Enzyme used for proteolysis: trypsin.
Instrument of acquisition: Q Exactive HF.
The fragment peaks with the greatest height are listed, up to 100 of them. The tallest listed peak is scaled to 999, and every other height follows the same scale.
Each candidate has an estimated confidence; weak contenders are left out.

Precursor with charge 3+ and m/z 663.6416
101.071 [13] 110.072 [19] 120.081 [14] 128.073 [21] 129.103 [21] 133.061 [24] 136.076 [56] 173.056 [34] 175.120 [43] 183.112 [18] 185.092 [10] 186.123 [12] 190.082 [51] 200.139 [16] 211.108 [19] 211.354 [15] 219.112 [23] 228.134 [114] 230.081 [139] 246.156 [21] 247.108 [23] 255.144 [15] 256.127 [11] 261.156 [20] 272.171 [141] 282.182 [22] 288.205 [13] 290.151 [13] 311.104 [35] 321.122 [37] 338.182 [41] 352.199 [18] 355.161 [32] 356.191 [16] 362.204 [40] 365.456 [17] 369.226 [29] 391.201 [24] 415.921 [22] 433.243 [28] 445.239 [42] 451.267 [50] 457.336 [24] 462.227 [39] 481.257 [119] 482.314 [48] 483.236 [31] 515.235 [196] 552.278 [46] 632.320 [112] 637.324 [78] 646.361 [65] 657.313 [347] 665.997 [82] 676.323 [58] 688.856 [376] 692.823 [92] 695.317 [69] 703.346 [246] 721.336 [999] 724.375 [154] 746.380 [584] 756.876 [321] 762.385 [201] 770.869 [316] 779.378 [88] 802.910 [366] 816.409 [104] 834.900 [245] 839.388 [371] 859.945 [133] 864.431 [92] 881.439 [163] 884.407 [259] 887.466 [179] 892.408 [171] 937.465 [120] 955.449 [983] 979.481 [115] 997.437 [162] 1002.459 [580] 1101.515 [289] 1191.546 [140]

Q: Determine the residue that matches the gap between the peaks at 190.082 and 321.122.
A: Here the gap is 131.040, a match for methionine (M) with its residue mass of 131.040.

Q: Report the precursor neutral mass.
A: 1987.903 Da, found by subtracting 1.00728 from the m/z and multiplying the difference by 3.

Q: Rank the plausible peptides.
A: M[Oxidation]REC[Carbamidomethyl]ISVHVGQAGVQMGN [high, 99%]

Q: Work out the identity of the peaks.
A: 101.071 = Imm-Q, 110.072 = Imm-H, 133.061 = y1, 173.056 = y2-NH3, 190.082 = y2, 228.134 = int. AGV, 321.122 = y3, 356.191 = int. VGQA, 515.235 = b8 2+, 657.313 = b11 2+, 692.823 = b12 2+, 721.336 = b13 2+, 770.869 = b14 2+, 834.900 = b15 2+, 892.408 = b7